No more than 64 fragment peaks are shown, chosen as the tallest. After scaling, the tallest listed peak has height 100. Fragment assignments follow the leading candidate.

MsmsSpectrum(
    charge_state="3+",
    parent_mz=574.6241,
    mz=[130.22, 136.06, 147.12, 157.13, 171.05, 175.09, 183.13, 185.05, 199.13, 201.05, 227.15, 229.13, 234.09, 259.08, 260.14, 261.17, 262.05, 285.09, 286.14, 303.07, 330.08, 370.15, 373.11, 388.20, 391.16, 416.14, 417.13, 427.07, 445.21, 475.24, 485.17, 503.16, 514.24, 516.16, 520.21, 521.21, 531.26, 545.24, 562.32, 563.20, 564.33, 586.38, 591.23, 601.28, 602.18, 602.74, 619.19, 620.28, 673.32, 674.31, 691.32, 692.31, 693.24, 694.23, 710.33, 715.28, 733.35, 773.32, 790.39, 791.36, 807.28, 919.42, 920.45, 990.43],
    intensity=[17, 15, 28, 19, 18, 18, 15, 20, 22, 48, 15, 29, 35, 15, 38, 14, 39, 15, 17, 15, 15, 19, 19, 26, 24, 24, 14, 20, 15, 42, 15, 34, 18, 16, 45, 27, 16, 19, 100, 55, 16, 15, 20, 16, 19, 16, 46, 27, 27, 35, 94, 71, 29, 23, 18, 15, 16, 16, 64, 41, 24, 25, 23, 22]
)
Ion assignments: 147.12 -> y1, 260.14 -> y2, 388.20 -> y3, 475.24 -> y4, 562.32 -> y5, 691.32 -> y6, 790.39 -> y7, 919.42 -> y8, 990.43 -> y9, 262.05 -> b2, 391.16 -> b3, 520.21 -> b4, 619.19 -> b5, 516.16 -> b9^2, 545.24 -> y5-NH3, 673.32 -> y6-H2O, 674.31 -> y6-NH3, 773.32 -> y7-NH3, 373.11 -> b3-H2O, 503.16 -> b4-NH3, 715.28 -> b6-NH3, 234.09 -> a2, 591.23 -> a5, 602.18 -> b5-NH3 or y11^2, 791.36 -> y7 isotope
Leading candidate: NFEEVLAEVESSQLK, 0.99
Modified residues: none | Formula: C75H120N18O28 | Theoretical neutral mass: 1720.8519 Da | Precursor error: -0.9 ppm | Explained intensity: 51% | Bond coverage: 13 of 14 | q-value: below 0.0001 | Protein: Uncharacterized protein (Tery_3152, Q10ZP2) | Organism: Trichodesmium erythraeum

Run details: Organism(s): Trichodesmium erythraeum IMS101. Sample conditions: strain: IMS101. Peptides were generated by digestion with trypsin. MS/MS acquired on Orbitrap Fusion. Low-resolution MS/MS; allow 0.5 m/z on fragment masses.